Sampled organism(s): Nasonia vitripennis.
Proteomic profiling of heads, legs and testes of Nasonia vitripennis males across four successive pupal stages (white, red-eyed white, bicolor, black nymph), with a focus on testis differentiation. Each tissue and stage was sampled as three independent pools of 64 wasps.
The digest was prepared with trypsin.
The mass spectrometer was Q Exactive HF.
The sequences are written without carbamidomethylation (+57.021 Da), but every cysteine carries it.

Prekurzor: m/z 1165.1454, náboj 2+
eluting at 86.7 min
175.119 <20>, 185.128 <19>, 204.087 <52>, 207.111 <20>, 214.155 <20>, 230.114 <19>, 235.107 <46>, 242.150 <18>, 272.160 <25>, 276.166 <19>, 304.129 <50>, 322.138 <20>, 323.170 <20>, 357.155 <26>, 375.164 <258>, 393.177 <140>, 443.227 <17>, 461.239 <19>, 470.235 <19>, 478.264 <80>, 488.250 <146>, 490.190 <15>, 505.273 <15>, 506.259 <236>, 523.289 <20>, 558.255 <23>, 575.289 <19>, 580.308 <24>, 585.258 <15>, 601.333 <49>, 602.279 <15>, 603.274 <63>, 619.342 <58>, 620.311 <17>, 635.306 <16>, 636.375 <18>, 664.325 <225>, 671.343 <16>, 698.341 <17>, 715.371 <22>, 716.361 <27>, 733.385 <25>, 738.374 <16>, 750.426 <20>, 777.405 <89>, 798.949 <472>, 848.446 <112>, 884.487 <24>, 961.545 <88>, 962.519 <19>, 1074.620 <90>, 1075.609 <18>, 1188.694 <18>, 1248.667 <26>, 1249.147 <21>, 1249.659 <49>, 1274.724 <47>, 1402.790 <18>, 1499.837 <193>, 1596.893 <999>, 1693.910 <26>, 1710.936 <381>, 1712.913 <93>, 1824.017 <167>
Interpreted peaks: 1596.89 is y15, 798.95 is y15++, 1710.94 is y16, 375.16 is b4-H2O, 506.26 is b5, 664.33 is y6, 1499.84 is y14, 1824.02 is b18, 488.25 is b5-H2O, 393.18 is b4, 848.45 is y8, 1074.62 is y10, 777.41 is y7, 478.26 is a5, 619.34 is b6, 304.13 is b3-H2O, 601.33 is b6-H2O, 1274.72 is y12, 235.11 is b2, 716.36 is b7-NH3, 1693.91 is y16-NH3, 733.39 is b7, 272.16 is internal-SAI, 715.37 is b7-H2O, 175.12 is y1, 523.29 is internal-PPQSI, 322.14 is b3, 323.17 is internal-PPQ, 750.43 is y14++, 207.11 is a2, 185.13 is internal-AI, 276.17 is y2, 1402.79 is y13, 242.15 is internal-AIG
Proposed sequence: SFSAIINPPQSIILAIGTTETR
Confidence: near certain, 99%
Competing matches: none close
Mods: none
Chemical formula: C104H173N27O33
Mass error: +3.1 ppm
Explained intensity: 84%
Cleavages seen: 16 of 21
Protein: Tyr recombinase domain-containing protein (100122952, A0A7M7HH37)
Position in protein: 532-553
Precursor neutral mass: 2328.276 Da